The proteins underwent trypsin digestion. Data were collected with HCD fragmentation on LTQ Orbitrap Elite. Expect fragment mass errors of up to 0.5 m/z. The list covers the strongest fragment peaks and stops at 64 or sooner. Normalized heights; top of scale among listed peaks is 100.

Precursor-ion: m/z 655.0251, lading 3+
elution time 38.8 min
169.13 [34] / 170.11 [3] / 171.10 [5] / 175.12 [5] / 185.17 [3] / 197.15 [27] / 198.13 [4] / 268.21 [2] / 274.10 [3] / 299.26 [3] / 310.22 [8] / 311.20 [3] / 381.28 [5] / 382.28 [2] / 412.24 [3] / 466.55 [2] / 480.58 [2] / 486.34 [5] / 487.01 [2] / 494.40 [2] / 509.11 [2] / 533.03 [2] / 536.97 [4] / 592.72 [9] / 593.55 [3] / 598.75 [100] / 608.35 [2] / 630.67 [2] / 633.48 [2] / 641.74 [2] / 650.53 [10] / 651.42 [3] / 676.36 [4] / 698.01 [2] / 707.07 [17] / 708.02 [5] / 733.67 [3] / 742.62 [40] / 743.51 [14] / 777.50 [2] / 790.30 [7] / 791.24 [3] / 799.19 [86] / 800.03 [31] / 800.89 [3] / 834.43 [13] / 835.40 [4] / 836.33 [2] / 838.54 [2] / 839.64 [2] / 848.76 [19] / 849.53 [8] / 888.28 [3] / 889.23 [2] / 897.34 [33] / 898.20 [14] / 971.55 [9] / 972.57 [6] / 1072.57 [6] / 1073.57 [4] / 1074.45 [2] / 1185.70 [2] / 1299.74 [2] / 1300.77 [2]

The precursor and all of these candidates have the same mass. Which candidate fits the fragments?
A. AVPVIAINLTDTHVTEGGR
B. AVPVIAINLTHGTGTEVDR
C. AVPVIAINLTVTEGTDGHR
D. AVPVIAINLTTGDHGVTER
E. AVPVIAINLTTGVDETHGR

Which one? B, AVPVIAINLTHGTGTEVDR. b and y ions matched: 17 for A, 21 for B, 18 for C, 18 for D and 18 for E.

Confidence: 0.99
Fragment matches:
175.12  y1
310.22  y5++
676.36  y6
777.50  y7
834.43  y8
971.55  y9
486.34  y9++
1072.57  y10
536.97  y10++
1185.70  y11
1299.74  y12
650.53  y12++
707.07  y13++
742.62  y14++
799.19  y15++
848.76  y16++
897.34  y17++
598.75  y17+++
171.10  b2
268.21  b3
839.64  y16-H2O++
835.40  y8 isotope
972.57  y9 isotope
1073.57  y10 isotope
1300.77  y12 isotope